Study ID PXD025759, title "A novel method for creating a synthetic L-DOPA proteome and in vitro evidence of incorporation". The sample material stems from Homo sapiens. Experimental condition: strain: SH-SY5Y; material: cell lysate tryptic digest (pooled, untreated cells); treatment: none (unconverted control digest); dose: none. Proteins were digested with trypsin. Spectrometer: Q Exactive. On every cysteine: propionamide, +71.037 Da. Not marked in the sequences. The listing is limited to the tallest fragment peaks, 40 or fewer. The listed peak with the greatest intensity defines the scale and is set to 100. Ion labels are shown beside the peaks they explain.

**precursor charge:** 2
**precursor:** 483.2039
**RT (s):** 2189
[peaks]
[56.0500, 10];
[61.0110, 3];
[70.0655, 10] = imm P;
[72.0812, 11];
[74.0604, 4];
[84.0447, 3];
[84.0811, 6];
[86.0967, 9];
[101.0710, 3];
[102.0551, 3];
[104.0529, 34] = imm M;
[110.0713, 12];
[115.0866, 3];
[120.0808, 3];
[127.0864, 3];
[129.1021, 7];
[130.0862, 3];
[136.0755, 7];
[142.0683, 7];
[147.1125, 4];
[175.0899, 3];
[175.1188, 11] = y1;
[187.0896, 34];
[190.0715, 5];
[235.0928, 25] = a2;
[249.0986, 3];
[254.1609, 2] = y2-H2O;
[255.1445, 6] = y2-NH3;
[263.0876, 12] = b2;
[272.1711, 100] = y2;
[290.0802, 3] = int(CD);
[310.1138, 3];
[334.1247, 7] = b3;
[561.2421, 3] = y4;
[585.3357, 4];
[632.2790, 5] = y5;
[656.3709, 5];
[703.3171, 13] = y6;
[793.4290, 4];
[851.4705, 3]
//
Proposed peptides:
1) MMAACDPR | firm
Formula: C37H64N12O12S3; Theoretical neutral mass: 964.3929 Da; Bond coverage: 5 of 7; Observed mass: 964.393 Da; Specificity: one end was not made by the enzyme; Order not fixed by the main ion series: C5-D6